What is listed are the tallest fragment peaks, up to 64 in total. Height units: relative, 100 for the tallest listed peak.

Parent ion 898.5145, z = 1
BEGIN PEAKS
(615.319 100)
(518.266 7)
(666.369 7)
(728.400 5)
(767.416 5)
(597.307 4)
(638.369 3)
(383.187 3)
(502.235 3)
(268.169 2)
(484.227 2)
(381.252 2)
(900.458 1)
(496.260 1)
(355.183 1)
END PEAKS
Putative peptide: GLLPPGMTI [high, 99%]
Mods: none
Theoretical neutral mass: 897.4994 Da
Precursor mass error: +8.7 ppm
Cleavages seen: 5 of 8
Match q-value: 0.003
From protein: WD40 repeat-containing protein SMU1 (SMU1, Q2TAY7)
Precursor neutral mass: 897.507 Da
Explained peaks:
BEGIN PEAKS
(615.319 100) [y6]
(518.266 7) [y5]
(666.369 7) [b7]
(728.400 5) [y7]
(767.416 5) [b8]
(597.307 4) [y6-H2O]
(638.369 3) [a7]
(383.187 3) [?]
(502.235 3) [?]
(268.169 2) [?]
(484.227 2) [internal PPGMT]
(381.252 2) [b4]
(900.458 1) [?]
(496.260 1) [?]
(355.183 1) [?]
END PEAKS

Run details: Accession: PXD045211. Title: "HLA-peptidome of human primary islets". The biological source of the sample is Homo sapiens. Islets lysed by bead beating in IGEPAL buffer; HLA-I complexes immunoprecipitated with W6/32 beads, peptides acid-eluted, 5 kDa filtered, C18 cleaned; nanoElute Aurora C18 60 min gradient on timsTOF SCP, DDA-PASEF. Sample conditions: material: pancreatic islets; clinical group: non-diabetic donor; treatment: none (untreated); extract: HLA class I-bound peptides (W6/32 immunoprecipitation). The experiment did not involve protease digestion of the sample. The instrument used was timsTOF SCP.